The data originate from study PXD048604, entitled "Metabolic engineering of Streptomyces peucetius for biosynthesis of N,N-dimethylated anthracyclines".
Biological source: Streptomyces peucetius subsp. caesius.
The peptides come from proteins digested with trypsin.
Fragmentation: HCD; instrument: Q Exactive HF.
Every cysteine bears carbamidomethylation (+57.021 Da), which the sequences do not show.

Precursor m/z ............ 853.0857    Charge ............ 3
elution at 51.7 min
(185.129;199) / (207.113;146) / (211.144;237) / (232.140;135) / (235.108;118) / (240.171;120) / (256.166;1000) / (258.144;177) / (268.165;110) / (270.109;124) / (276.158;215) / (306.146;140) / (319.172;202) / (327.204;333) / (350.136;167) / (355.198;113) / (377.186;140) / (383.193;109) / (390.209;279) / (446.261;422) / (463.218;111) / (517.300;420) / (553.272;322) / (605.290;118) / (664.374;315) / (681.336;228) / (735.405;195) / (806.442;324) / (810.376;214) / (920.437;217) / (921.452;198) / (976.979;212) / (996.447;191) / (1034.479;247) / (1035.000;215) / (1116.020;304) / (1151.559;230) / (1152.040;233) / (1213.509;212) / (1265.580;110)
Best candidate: AAIAYDIGGRGDQSFNDAAFAGLEK, 99%
Modified residues: none; Chemical formula: C112H169N31O38; Calculated monoisotopic mass: 2556.2245 Da; Error: +4.2 ppm; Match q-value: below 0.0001; Observed mass: 2556.235 Da; Order taken from the database: A1-I3, G8-D17, G22-L23, E24-K25
Peak labels: {"185.129": "int(AI)", "207.113": "int(AY-CO)", "235.108": "int(AY)", "256.166": "b3", "258.144": "y2-H2O", "276.158": "y2", "327.204": "b4", "350.136": "int(AYD)", "446.261": "y4", "463.218": "int(IAYD)", "517.300": "y5", "605.290": "b6", "664.374": "y6", "735.405": "y7", "806.442": "y8", "810.376": "b16-NH3(2+)", "920.437": "y18(2+)", "976.979": "y19(2+)", "1034.479": "y20(2+)", "1116.020": "y21(2+)", "1151.559": "y22(2+)"}
Looks chimeric with: VVPDGLLCGCGSQGCWEQYASGR, 3+, precursor 852.71. Ions: y2 232.140, y3 319.172, y4 390.209, y5 553.272, y6 681.336, y10 1213.509